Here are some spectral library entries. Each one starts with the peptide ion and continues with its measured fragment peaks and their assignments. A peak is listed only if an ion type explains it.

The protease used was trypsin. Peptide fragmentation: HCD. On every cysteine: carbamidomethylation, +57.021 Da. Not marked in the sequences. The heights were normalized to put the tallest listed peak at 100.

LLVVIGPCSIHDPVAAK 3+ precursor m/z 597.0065
127.087 ... 4 [internal GP-CO]
129.102 ... 21 [y1-H2O]
130.086 ... 13 [y1-NH3]
147.113 ... 23 [y1]
155.081 ... 7 [internal GP]
171.149 ... 29 [internal VV-CO]
185.165 ... 22 [internal LV-CO]
199.144 ... 28 [internal VV]
199.180 ... 94 [a2]
200.139 ... 4 [y2-H2O]
201.123 ... 7 [y2-NH3]
213.160 ... 16 [internal LV]
218.150 ... 17 [y2]
227.175 ... 100 [b2]
258.091 ... 3 [internal PC]
268.165 ... 3 [internal IGP]
289.187 ... 20 [y3]
312.228 ... 10 [internal LVV]
315.112 ... 10 [internal GPC]
326.243 ... 33 [b3]
339.202 ... 7 [internal PVAA]
425.313 ... 9 [b4]
485.307 ... 59 [y5]
600.331 ... 14 [y6]
617.309 ... 3 [y12-H2O^2+]
626.310 ... 55 [y12^2+]
682.852 ... 34 [y13^2+]
710.293 ... 12 [internal PCSIHD]
732.384 ... 7 [y14^2+]
737.393 ... 25 [y7]
850.479 ... 9 [y8]
937.507 ... 17 [y9]
1097.543 ... 8 [y10]
1194.596 ... 8 [y11]
1251.615 ... 20 [y12]
Confidence: 0.99